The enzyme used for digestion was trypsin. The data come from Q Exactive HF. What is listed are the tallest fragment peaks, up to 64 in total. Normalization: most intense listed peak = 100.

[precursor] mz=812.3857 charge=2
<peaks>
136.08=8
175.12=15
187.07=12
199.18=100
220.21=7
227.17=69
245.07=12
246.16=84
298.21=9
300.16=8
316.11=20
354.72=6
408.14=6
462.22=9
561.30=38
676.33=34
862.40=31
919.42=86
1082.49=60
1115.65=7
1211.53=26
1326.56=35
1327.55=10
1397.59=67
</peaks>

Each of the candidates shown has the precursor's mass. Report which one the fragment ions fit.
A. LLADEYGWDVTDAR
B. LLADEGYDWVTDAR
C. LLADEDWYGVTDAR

Candidate A. Matches among the b and y ions: 13 for A, 11 for B and 10 for C.

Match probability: 99%
Explained peaks: 136.08 imm. Y; 175.12 y1; 187.07 int. AD; 199.18 a2; 227.17 b2; 245.07 int. DE; 246.16 y2; 298.21 b3; 300.16 int. LAD; 316.11 int. ADE; 408.14 int. DEY; 462.22 y4; 561.30 y5; 676.33 y6; 862.40 y7; 919.42 y8; 1082.49 y9; 1211.53 y10; 1326.56 y11; 1397.59 y12